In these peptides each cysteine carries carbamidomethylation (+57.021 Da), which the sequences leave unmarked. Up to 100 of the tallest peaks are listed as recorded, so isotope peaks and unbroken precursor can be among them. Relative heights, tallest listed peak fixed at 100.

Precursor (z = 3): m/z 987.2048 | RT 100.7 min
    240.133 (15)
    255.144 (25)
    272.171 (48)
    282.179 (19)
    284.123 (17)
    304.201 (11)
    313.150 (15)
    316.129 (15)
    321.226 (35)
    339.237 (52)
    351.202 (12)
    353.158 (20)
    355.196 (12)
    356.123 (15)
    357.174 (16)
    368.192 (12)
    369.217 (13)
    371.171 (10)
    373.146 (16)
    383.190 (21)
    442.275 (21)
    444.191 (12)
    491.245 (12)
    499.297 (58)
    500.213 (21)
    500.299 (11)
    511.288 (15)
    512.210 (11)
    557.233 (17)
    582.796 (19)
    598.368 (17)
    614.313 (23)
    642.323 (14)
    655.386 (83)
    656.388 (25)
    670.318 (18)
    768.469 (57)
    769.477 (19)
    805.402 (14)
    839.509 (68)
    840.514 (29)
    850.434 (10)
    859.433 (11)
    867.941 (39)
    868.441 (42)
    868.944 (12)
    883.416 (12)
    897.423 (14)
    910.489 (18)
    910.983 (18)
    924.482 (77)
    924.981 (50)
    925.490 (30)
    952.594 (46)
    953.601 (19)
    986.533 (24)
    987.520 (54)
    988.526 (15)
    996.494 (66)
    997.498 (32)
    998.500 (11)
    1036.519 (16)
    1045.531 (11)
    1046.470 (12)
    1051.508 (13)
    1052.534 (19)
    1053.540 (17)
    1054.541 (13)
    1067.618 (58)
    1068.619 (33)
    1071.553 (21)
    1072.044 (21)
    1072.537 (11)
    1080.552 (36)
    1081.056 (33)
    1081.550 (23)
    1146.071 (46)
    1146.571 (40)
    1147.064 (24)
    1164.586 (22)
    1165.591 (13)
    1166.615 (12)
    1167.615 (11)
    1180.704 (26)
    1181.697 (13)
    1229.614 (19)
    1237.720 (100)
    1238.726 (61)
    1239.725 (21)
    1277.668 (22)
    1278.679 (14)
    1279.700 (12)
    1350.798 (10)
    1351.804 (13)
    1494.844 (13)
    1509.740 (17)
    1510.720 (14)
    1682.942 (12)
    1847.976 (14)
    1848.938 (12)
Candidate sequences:
1. LGADEKPADVPAISTGSLGLDIALGVGGLPR (0.99)
Modifications: none; Precursor mass error: -3.4 ppm; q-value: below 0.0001; Protein match: Protein RecA (recA, A0A0K2GE94); Residues: 30-60; Taxon: Nitrospira moscoviensis; Observed mass: 2958.593 Da; Order not fixed by the main ion series: L1-D4, E5-K6, P7-D9, P11-A12, S14-T15, G16-S17, G28-L29, P30-R31
Annotated peaks: 1237.72 (y13), 655.39 (y7), 839.51 (y9), 996.49 (b10), 1238.73 (y13 isotope), 1067.62 (y11), 499.30 (y5), 768.47 (y8), 272.17 (y2), 952.59 (y10), 1068.62 (y11 isotope), 997.50 (b10 isotope), 840.51 (y9 isotope), 1180.70 (y12), 656.39 (y7 isotope), 255.14 (y2-NH3), 614.31 (b6), 1164.59 (b12), 1277.67 (b13), 1239.73 (y13 2nd isotope), 442.28 (y4), 383.19 (b8-NH3++), 769.48 (y8 isotope), 282.18 (internal-PAI), 582.80 (b12++), 1052.53 (b22-NH3++), 953.60 (y10 isotope), 598.37 (y6), 284.12 (internal-PAD), 357.17 (b4), 1278.68 (b13 isotope), 805.40 (b17++), 897.42 (b9), 1165.59 (b12 isotope), 1494.84 (y16), 1351.80 (y14 isotope), 1682.94 (y18), 355.20 (internal-EKP), 998.50 (b10 2nd isotope), 500.30 (y5 isotope), 1350.80 (y14)

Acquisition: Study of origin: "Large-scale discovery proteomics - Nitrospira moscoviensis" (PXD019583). The biological material was derived from Nitrospira moscoviensis. Experimental condition: run type: fraction series; strain: M-1; genome: NZ_CP011801.1; material: cells; medium: NOB mineral salts medium with nitrite; setting: membrane bioreactor, steady state; extract: soluble protein fraction, high pH reversed-phase fractionated; fraction: high pH fraction 6. Proteolysis: trypsin. The mass spectrometer used for acquisition was Q Exactive.